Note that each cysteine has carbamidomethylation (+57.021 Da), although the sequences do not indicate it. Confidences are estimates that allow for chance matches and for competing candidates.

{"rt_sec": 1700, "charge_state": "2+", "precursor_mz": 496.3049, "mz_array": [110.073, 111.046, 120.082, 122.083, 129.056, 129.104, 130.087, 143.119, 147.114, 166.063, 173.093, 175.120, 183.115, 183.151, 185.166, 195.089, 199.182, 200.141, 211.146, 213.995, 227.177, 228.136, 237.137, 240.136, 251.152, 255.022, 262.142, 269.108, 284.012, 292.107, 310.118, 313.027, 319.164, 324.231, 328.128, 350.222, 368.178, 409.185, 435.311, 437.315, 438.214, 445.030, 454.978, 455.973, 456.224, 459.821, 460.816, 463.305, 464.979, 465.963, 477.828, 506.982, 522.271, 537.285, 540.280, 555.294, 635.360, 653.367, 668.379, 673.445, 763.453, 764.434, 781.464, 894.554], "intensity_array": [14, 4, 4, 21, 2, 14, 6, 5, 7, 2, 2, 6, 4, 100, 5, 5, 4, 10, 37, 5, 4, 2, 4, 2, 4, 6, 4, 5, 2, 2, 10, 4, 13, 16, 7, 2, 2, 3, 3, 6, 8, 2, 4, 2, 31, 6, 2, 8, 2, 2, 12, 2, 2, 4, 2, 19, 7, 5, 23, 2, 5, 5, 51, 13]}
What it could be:
- PILLVHGDK, probability 0.99
Modifications: none
Chemical formula: C46H78N12O12
Precursor mass error: +9.1 ppm
Intensity explained: 73%
From protein: Tyrosyl-DNA phosphodiesterase 1 (TDP1, Q9NUW8)
Protein positions: 223-231
Precursor neutral mass: 990.595 Da
Fragment matches: [(110.073, "Imm-H"), (129.104, "y1-18"), (130.087, "y1-17"), (147.114, "y1"), (183.151, "a2"), (195.089, "internal HG"), (199.182, "internal IL-28"), (211.146, "b2"), (227.177, "internal IL"), (237.137, "internal VH"), (262.142, "y2"), (310.118, "internal HGD"), (319.164, "y3"), (324.231, "b3"), (350.222, "internal LVH"), (409.185, "internal VHGD"), (437.315, "b4"), (438.214, "y4-18"), (456.224, "y4"), (463.305, "internal LLVH"), (537.285, "y5-18"), (555.294, "y5"), (668.379, "y6"), (673.445, "b6"), (763.453, "y7-18"), (764.434, "y7-17"), (781.464, "y7"), (894.554, "y8")]

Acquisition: The specimen is from Homo sapiens. The peptides result from digestion with trypsin. Fragmentation method: HCD.